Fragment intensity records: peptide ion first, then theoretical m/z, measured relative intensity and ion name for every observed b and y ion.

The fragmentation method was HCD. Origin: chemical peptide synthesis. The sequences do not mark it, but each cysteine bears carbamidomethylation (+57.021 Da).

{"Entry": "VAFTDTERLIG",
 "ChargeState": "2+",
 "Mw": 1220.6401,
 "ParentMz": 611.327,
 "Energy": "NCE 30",
 "peak_list": [[171.113, 71, "b2"], [189.123, 14, "y2"], [318.181, 15, "b3"], [419.229, 5, "b4"], [458.309, 8, "y4"], [460.727, 20, "b8++"], [517.269, 31, "b9++"], [526.275, 7, "y9++"], [534.256, 2, "b5"], [587.351, 12, "y5"], [688.399, 41, "y6"], [803.426, 78, "y7"], [904.473, 100, "y8"], [920.447, 12, "b8"], [1033.531, 37, "b9"], [1051.542, 74, "y9"], [1122.579, 32, "y10"]]}

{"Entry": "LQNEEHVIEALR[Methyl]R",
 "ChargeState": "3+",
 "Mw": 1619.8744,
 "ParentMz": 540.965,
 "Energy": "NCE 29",
 "peak_list": [[175.119, 3, "y1"], [242.150, 13, "b2"], [265.182, 2, "y4++"], [356.193, 2, "b3"], [435.780, 1, "y7++"], [504.309, 7, "y8++"], [568.830, 8, "y9++"], [633.352, 11, "y10++"], [690.373, 100, "y11++"], [754.402, 18, "y12++"]]}

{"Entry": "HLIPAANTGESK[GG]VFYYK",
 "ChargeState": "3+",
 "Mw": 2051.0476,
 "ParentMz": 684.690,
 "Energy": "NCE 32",
 "peak_list": [[147.113, 32, "y1"], [251.150, 100, "b2"], [302.184, 8, "b6++"], [310.176, 57, "y2"], [359.206, 4, "b7++"], [364.234, 96, "b3"], [409.730, 8, "b8++"], [473.239, 37, "y3"], [532.324, 46, "b5"], [603.361, 56, "b6"], [617.809, 6, "y9++"], [620.308, 53, "y4"], [667.347, 7, "b12++"], [668.333, 10, "y10++"], [717.404, 38, "b7"], [719.376, 38, "y5"], [818.452, 7, "b8"], [844.918, 42, "y14++"], [875.473, 9, "b9"], [901.460, 19, "y15++"], [961.514, 17, "y6"], [1004.516, 15, "b10"], [1048.546, 47, "y7"], [1091.548, 7, "b11"], [1177.589, 19, "y8"], [1234.610, 42, "y9"], [1335.658, 12, "y10"], [1449.701, 5, "y11"], [1520.738, 5, "y12"]]}

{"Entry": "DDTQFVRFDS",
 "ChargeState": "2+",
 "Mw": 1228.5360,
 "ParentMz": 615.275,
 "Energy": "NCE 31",
 "peak_list": [[106.050, 4, "y1"], [221.077, 7, "y2"], [231.061, 30, "b2"], [332.109, 11, "b3"], [368.145, 2, "y3"], [449.725, 2, "y7++"], [460.167, 7, "b4"], [524.246, 43, "y4"], [607.236, 7, "b5"], [623.315, 47, "y5"], [770.383, 100, "y6"], [862.405, 10, "b7"], [898.442, 34, "y7"], [999.489, 14, "y8"], [1009.474, 4, "b8"], [1124.501, 6, "b9"]]}

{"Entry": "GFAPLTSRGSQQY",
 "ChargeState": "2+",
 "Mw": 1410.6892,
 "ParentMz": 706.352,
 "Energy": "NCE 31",
 "peak_list": [[182.081, 21, "y1"], [205.097, 93, "b2"], [276.134, 28, "b3"], [310.140, 14, "y2"], [373.187, 6, "b4"], [438.198, 2, "y3"], [486.271, 2, "b5"], [568.788, 85, "y10++"], [587.319, 2, "b6"], [604.307, 10, "y11++"], [615.815, 2, "b12++"], [738.353, 7, "y6"], [825.385, 26, "y7"], [830.452, 5, "b8"], [887.473, 2, "b9"], [926.433, 65, "y8"], [974.505, 5, "b10"], [1039.517, 28, "y9"], [1102.564, 13, "b11"], [1136.569, 100, "y10"], [1207.607, 10, "y11"], [1230.623, 3, "b12"]]}

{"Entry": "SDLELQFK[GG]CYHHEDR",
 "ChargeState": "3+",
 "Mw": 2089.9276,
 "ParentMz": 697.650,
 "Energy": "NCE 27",
 "peak_list": [[175.119, 14, "y1"], [203.066, 15, "b2"], [290.146, 5, "y2"], [316.150, 28, "b3"], [347.157, 4, "y5++"], [419.188, 7, "y3"], [445.193, 24, "b4"], [508.704, 7, "y7++"], [556.247, 20, "y4"], [558.277, 6, "b5"], [629.773, 24, "y8++"], [693.306, 12, "y5"], [703.307, 64, "y9++"], [767.336, 56, "y10++"], [823.878, 100, "y11++"], [856.370, 6, "y6"], [888.400, 70, "y12++"], [944.942, 21, "y13++"], [1002.455, 5, "y14++"], [1016.400, 9, "y7"]]}

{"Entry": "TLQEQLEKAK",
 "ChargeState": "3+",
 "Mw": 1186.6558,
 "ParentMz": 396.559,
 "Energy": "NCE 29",
 "peak_list": [[147.113, 82, "y1"], [215.139, 67, "b2"], [218.150, 88, "y2"], [294.689, 6, "y5++"], [343.198, 6, "b3"], [346.245, 70, "y3"], [358.719, 6, "y6++"], [423.240, 30, "y7++"], [472.240, 6, "b4"], [475.287, 100, "y4"], [487.269, 45, "y8++"], [521.282, 3, "b9++"], [543.811, 27, "y9++"], [588.372, 97, "y5"], [600.299, 3, "b5"], [716.430, 52, "y6"], [845.473, 64, "y7"]]}

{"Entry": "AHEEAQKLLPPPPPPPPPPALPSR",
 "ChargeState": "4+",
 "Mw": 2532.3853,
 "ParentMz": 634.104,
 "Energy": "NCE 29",
 "peak_list": [[175.119, 2, "y1"], [209.103, 7, "b2"], [320.692, 2, "y6++"], [338.146, 2, "b3"], [359.204, 5, "y3"], [369.219, 15, "y7++"], [373.205, 70, "b10+++"], [405.556, 92, "b11+++"], [417.745, 20, "y8++"], [437.907, 100, "b12+++"], [454.235, 8, "b8++"], [466.272, 23, "y9++"], [467.188, 1, "b4"], [470.258, 63, "b13+++"], [472.288, 2, "y4"], [502.609, 23, "b14+++"], [510.777, 92, "b9++"], [514.798, 19, "y10++"], [534.959, 4, "b15+++"], [538.226, 1, "b5"], [543.325, 2, "y5"], [559.304, 91, "b10++"], [563.324, 15, "y11++"], [607.830, 39, "b11++"], [611.851, 9, "y12++"], [640.378, 48, "y6"], [656.356, 27, "b12++"], [660.377, 7, "y13++"], [666.284, 5, "b6"], [704.883, 19, "b13++"], [708.904, 3, "y14++"], [737.430, 62, "y7"], [753.409, 8, "b14++"], [757.430, 5, "y15++"], [794.379, 2, "b7"], [801.936, 3, "b15++"], [834.483, 58, "y8"], [850.462, 2, "b16++"], [907.463, 2, "b8"], [931.536, 40, "y9"], [1020.547, 6, "b9"], [1028.589, 19, "y10"], [1125.641, 6, "y11"], [1222.694, 1, "y12"]]}

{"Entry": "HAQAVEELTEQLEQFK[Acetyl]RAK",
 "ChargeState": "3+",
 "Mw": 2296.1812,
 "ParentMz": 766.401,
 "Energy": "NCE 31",
 "peak_list": [[147.113, 9, "y1"], [209.103, 100, "b2"], [218.150, 5, "y2"], [318.659, 1, "b6++"], [337.162, 14, "b3"], [346.216, 2, "y5++"], [374.251, 19, "y3"], [383.180, 10, "b7++"], [408.199, 19, "b4"], [410.245, 5, "y6++"], [439.722, 8, "b8++"], [474.767, 10, "y7++"], [490.246, 23, "b9++"], [507.267, 30, "b5"], [531.309, 12, "y8++"], [544.357, 18, "y4"], [554.767, 2, "b10++"], [595.338, 13, "y9++"], [618.796, 2, "b11++"], [636.310, 24, "b6"], [659.859, 8, "y10++"], [675.338, 2, "b12++"], [691.425, 34, "y5"], [710.383, 12, "y11++"], [765.353, 54, "b7"], [766.925, 14, "y12++"], [819.484, 41, "y6"], [831.446, 9, "y13++"], [878.437, 32, "b8"], [895.968, 20, "y14++"], [945.502, 20, "y15++"], [948.526, 57, "y7"], [962.476, 6, "b16++"], [979.484, 14, "b9"], [981.021, 35, "y16++"], [1040.526, 5, "b17++"], [1045.050, 49, "y17++"], [1061.610, 42, "y8"], [1080.568, 42, "y18++"], [1108.527, 13, "b10"], [1189.669, 24, "y9"], [1236.585, 10, "b11"], [1318.711, 20, "y10"], [1349.670, 3, "b12"], [1419.759, 21, "y11"], [1532.843, 6, "y12"], [1661.886, 4, "y13"], [1790.928, 3, "y14"]]}

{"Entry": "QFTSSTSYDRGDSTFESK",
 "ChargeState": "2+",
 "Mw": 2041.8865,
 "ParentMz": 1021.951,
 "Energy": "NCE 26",
 "peak_list": [[147.113, 6, "y1"], [234.145, 100, "y2"], [276.134, 29, "b2"], [363.187, 35, "y3"], [377.182, 9, "b3"], [510.256, 31, "y4"], [698.336, 98, "y6"], [790.347, 7, "y14++"], [833.863, 12, "y15++"], [870.384, 9, "y8"], [884.387, 62, "y16++"], [905.382, 22, "b16++"], [948.898, 37, "b17++"], [957.921, 36, "y17++"], [1017.416, 37, "b9"], [1026.485, 88, "y9"], [1141.512, 12, "y10"], [1345.566, 49, "b12"], [1809.756, 14, "b16"]]}

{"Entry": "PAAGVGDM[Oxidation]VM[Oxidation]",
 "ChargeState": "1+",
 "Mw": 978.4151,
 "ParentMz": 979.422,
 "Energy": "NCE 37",
 "peak_list": [[166.053, 32, "y1"], [169.097, 42, "b2"], [240.134, 42, "b3"], [265.122, 37, "y2"], [297.156, 100, "b4"], [396.224, 29, "b5"], [453.246, 11, "b6"], [568.273, 37, "b7"], [584.205, 2, "y5"], [715.308, 6, "b8"]]}